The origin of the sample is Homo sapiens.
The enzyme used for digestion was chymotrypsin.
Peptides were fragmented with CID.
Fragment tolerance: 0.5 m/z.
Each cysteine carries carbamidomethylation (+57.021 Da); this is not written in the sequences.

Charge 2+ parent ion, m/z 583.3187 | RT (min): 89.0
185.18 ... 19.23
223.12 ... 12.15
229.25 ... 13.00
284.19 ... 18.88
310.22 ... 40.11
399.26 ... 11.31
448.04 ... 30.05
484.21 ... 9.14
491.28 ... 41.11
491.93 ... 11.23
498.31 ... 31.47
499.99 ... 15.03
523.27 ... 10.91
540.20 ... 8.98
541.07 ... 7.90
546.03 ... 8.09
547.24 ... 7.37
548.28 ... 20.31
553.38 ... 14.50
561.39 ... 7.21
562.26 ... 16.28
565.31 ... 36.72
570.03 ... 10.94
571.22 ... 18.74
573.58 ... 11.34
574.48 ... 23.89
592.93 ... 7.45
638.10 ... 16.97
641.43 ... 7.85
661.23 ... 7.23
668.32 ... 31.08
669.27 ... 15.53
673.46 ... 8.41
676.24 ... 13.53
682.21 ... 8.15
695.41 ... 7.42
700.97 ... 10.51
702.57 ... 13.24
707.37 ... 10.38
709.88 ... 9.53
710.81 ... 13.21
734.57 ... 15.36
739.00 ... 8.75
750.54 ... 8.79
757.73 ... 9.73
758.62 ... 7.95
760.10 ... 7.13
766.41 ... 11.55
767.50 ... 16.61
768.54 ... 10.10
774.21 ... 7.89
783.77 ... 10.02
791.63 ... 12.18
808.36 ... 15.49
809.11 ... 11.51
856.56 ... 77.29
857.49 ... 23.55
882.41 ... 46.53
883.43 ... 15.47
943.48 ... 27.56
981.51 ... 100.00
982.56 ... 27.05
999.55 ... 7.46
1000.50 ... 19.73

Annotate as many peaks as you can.
981.51 → y9
856.56 → b8
882.41 → y8
491.28 → y9++
310.22 → y3
498.31 → b5
668.32 → y6
943.48 → b9
574.48 → prec-H2O++
857.49 → b8 iso1
1000.50 → b10
185.18 → b2
284.19 → b3
767.50 → y7
669.27 → y6 iso1
883.43 → y8 iso1
223.12 → y2
399.26 → b4
768.54 → y7 iso1
540.20 → y5

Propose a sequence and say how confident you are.
AIVDVKMVSGF, very high

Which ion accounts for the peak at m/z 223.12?
Peak at m/z 223.12, assigned y2: the last 2 residues (GF), charge 1+.

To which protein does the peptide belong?
Alpha-2-macroglobulin (A2M, P01023), residues 1379 to 1389; the same sequence is also encoded elsewhere (other genes: 1).

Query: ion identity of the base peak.
You are looking at y9 at m/z 981.51, which corresponds to the last 9 residues (VDVKMVSGF), charge 1+.

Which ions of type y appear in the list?
y2, y3, y5, y6, y7, y8 and y9.